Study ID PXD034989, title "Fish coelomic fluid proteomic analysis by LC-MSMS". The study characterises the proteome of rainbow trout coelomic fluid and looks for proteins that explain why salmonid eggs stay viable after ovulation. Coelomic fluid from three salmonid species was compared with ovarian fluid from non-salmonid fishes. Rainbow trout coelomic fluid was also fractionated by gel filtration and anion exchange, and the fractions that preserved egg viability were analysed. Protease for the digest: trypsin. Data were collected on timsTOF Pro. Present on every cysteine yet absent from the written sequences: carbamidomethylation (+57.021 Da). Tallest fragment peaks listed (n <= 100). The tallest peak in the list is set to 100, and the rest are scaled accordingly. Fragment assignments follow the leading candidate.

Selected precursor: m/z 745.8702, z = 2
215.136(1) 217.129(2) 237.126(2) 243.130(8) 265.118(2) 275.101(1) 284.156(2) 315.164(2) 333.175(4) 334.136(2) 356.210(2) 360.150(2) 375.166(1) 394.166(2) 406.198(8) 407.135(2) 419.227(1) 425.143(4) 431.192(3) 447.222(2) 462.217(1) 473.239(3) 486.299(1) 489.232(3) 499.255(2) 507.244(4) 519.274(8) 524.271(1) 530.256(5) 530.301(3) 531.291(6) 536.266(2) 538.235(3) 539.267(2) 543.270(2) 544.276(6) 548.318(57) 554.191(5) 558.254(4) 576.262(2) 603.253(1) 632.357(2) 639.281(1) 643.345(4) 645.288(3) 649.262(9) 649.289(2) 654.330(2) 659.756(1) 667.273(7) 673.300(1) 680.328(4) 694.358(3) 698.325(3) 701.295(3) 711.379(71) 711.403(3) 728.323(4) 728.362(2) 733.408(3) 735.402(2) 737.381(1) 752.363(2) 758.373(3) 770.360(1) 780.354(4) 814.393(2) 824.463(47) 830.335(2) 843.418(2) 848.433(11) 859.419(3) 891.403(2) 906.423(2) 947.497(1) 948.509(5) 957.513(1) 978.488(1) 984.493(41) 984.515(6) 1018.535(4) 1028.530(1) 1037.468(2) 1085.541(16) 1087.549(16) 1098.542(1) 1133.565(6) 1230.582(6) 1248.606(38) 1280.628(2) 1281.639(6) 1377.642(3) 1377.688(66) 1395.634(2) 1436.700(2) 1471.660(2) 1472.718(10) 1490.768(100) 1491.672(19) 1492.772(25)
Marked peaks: a2 (215.136); b2 (243.130); internal-YT (265.118); internal-TCI (375.166); b3 (406.198); b4-H2O (489.232); b4 (507.244); y4-NH3 (531.291); internal-YTCI (538.235); y8++ (543.270); y4 (548.318); internal-EYTC (554.191); a5 (639.281); b5-H2O (649.262); b5 (667.273); y10-H2O++ (680.328); y5-NH3 (694.358); y5 (711.379); a6 (752.363); b6 (780.354); y6 (824.463); y7 (984.493); y8 (1085.541); y9-H2O (1230.582); y9 (1248.606); y10 (1377.642)
Call: IEYTCIYPYIR
ID confidence: 99%
Lower-ranked matches: n/a
PTMs: only the fixed ones
Chemical formula: C70H103N15O19S
Calculated monoisotopic mass: 1489.7275 Da
Matched intensity: 46%
Bonds covered: 7 of 10
Precursor neutral mass: 1489.726 Da
Probable co-eluting peptide: IPFDAVDTISVEGK (2+), giving y3 (333.175); b4 (473.239); y5 (519.274); b5 (544.276); y6 (632.357); b6 (643.345); y7 (733.408); b7 (758.373); y8 (848.433); b8 (859.419); y9 (947.497); y10 (1018.535); y11 (1133.565); y12 (1280.628); y13 (1377.688)